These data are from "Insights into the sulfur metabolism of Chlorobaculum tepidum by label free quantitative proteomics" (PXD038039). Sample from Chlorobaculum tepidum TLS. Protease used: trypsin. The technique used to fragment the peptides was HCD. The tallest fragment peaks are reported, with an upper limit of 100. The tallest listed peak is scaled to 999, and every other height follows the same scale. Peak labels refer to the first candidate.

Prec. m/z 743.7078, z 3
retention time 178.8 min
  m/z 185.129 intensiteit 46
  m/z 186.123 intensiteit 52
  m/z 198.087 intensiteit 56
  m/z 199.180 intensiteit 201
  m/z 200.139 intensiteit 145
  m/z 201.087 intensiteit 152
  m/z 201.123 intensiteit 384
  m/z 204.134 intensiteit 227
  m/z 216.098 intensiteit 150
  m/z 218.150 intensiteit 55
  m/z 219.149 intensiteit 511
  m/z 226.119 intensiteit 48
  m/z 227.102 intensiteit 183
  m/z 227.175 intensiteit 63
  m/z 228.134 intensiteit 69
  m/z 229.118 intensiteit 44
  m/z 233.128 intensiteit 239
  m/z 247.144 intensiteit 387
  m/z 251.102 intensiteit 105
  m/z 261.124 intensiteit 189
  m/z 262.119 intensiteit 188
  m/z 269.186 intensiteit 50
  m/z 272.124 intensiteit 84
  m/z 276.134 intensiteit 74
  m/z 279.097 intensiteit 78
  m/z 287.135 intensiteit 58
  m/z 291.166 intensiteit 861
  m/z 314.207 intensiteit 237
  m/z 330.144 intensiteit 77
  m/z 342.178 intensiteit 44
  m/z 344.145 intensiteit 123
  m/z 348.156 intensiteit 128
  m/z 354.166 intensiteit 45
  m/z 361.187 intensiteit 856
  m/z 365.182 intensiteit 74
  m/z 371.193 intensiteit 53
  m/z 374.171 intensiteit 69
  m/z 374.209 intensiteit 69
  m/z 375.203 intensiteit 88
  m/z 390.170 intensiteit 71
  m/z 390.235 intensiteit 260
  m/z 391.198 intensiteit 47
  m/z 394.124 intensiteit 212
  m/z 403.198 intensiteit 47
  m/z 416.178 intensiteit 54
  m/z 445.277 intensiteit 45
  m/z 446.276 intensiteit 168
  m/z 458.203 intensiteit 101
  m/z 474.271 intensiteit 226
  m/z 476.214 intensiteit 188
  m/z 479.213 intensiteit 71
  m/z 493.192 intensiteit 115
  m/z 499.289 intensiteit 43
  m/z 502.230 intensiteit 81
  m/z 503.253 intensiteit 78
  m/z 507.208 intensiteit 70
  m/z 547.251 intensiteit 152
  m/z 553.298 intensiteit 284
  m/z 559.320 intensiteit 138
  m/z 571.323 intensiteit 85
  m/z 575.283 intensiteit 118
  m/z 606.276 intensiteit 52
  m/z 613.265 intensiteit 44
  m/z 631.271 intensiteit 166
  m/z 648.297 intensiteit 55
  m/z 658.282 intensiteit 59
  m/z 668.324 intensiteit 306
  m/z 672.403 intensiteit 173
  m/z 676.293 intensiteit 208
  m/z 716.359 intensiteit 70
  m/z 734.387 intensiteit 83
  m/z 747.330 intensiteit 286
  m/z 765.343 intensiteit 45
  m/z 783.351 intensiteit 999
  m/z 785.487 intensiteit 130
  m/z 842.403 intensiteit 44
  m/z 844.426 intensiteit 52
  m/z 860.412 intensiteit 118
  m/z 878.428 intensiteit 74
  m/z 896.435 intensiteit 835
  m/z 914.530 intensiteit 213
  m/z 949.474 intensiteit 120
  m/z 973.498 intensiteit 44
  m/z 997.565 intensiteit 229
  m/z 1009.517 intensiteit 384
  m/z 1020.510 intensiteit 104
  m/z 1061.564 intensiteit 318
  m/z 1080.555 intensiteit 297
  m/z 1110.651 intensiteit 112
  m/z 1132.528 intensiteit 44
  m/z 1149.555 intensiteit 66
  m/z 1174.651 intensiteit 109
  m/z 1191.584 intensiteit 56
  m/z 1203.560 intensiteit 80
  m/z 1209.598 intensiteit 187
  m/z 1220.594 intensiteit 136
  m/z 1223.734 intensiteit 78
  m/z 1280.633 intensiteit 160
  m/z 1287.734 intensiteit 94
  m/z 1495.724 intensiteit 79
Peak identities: 185.13 [int AL] | 186.12 [y2-H2O] | 198.09 [int SQ-H2O] | 199.18 [int LI-CO] | 200.14 [int NL-CO] | 201.09 [int AE] | 204.13 [y2] | 216.10 [int SQ] | 219.15 [a2] | 227.18 [int LI] | 228.13 [int NL] | 229.12 [int ID] | 233.13 [int PY-CO] | 247.14 [b2] | 251.10 [int YS] | 261.12 [int PY] | 262.12 [int FN] | 272.12 [int AEA] | 279.10 [int DY] | 287.14 [int SQA] | 291.17 [y3] | 330.14 [int PYS-H2O] | 344.15 [int IDD] | 348.16 [int PYS] | 361.19 [b3] | 374.21 [int LPY] | 375.20 [int FNL] | 390.24 [y4] | 394.12 [int DDY] | 416.18 [int SQAE] | 446.28 [a4] | 474.27 [b4] | 476.21 [int PYSQ] | 493.19 [int DDYV] | 507.21 [int IDDY] | 547.25 [int PYSQA] | 553.30 [y5] | 571.32 [b5] | 668.32 [y6] | 676.29 [int PYSQAE] | 734.39 [b6] | 765.34 [y7-H2O] | 783.35 [y7] | 878.43 [y16²⁺] | 896.44 [y8] | 949.47 [b8] | 1009.52 [y9] | 1020.51 [b9] | 1080.56 [y10] | 1132.53 [b10-NH3] | 1149.56 [b10] | 1191.58 [y11-H2O] | 1203.56 [b11-NH3] | 1209.60 [y11] | 1220.59 [b11] | 1280.63 [y12] | 1495.72 [y14]
Possible peptides:
- VFNLPYSQAEALIDDYVSGK, 99%
Modifications: none | Formula: C102H153N23O33 | Theoretical neutral mass: 2228.1001 Da | Precursor error: +0.7 ppm | Backbone bonds with an ion: 16 of 19 | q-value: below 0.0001 | Protein: Uncharacterized protein (CT2280, Q8KA88) | Protein positions: 37-56 | Species: Chlorobaculum tepidum | Measured neutral mass: 2228.102 Da | Stretches of unproven order: V1-F2, S7-Q8, G19-K20
Likely also present: TVLIM[Oxidation]ELINNIAK [z=2] - 201.12 [b2] | 218.15 [y2] | 314.21 [b3] | 445.28 [y4] | 559.32 [y5] | 672.40 [y6] | 785.49 [y7] | 914.53 [y8] | 1061.56 [y9] | 1174.65 [y10] | 1287.73 [y11]